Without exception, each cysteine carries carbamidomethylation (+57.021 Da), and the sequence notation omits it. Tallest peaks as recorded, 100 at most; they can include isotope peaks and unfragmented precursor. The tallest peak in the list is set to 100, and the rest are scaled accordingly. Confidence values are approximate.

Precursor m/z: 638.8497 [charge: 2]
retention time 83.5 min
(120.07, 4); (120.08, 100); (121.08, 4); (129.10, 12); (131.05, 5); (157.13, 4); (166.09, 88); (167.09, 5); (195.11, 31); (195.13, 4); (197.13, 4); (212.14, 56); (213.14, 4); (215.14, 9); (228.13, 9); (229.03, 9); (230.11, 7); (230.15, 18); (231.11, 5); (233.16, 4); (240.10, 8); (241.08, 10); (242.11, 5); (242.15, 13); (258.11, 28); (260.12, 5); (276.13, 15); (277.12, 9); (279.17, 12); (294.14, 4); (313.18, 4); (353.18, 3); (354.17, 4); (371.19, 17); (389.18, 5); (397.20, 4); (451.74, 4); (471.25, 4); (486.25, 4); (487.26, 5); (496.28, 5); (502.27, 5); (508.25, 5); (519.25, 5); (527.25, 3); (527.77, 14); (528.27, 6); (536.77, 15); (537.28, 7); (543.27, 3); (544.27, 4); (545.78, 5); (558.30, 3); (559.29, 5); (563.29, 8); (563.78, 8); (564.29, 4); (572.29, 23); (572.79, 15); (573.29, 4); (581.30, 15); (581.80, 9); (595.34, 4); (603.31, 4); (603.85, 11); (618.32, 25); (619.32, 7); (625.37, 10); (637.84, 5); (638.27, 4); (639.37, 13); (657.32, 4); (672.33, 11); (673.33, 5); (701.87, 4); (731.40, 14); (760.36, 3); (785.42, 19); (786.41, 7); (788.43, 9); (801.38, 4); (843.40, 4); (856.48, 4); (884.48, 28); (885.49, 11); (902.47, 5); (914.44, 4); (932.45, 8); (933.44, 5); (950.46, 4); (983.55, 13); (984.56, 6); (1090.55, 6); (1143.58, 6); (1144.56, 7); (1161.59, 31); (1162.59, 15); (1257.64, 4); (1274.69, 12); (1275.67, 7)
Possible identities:
1. KPYPADIVVQF - very high
Theoretical neutral mass: 1275.6863 Da
Error: -1.2 ppm
Explained intensity: 32%
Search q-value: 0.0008
Organism: Homo sapiens
Measured neutral mass: 1275.685 Da
Fragment matches: 120.08 [immonium F], 121.08 [immonium F isotope], 166.09 [y1], 167.09 [y1 isotope], 276.13 [y2-H2O], 277.12 [y2-NH3], 294.14 [y2], 397.20 [PADI internal], 496.28 [PADIV internal], 595.34 [PADIVV internal], 657.32 [PYPADI internal], 672.33 [b6], 673.33 [b6 isotope], 785.42 [b7], 786.41 [b7 isotope], 884.48 [b8], 885.49 [b8 isotope], 983.55 [b9], 984.56 [b9 isotope]

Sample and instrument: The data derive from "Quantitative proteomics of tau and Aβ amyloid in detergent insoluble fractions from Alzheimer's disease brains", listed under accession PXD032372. Sample organism: Homo sapiens. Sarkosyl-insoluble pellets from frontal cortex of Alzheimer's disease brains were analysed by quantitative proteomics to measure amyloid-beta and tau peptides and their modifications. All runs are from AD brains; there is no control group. The sample: material: frontal cortex; clinical group: Alzheimer's disease. The digesting enzyme was Lys-N. Instrument: Orbitrap Eclipse, HCD.